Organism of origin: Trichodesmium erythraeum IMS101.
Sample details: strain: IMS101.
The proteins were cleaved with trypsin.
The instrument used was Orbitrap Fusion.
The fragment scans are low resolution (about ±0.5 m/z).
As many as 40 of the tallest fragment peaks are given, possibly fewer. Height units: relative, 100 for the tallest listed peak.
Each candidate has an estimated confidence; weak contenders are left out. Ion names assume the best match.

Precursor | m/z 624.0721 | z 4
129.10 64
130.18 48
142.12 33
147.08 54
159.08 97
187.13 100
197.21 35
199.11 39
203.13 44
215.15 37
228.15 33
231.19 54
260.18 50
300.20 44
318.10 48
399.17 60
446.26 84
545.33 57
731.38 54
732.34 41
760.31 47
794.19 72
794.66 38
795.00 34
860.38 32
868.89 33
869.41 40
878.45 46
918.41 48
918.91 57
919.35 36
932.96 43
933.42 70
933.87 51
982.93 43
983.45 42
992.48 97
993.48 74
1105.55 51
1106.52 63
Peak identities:
129.10 y1-H2O
147.08 y1
159.08 imm. W
187.13 a2
215.15 b2
260.18 y2
446.26 y3
545.33 y4
731.38 y6
794.19 y20^3
869.41 y14^2
878.45 y7
933.42 y15^2
982.93 y16^2
983.45 b9-H2O
992.48 y8
993.48 y8+i
1105.55 y9
Top hit: ITESVVKDEYSHLNFGEVWLK
Chance of being right: 0.99
Lower-ranked matches: none
Mods: none
Calculated mass: 2492.2587 Da
Matched intensity: 54%
Backbone bonds with an ion: 13 of 20
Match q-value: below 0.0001
Precursor neutral mass: 2492.259 Da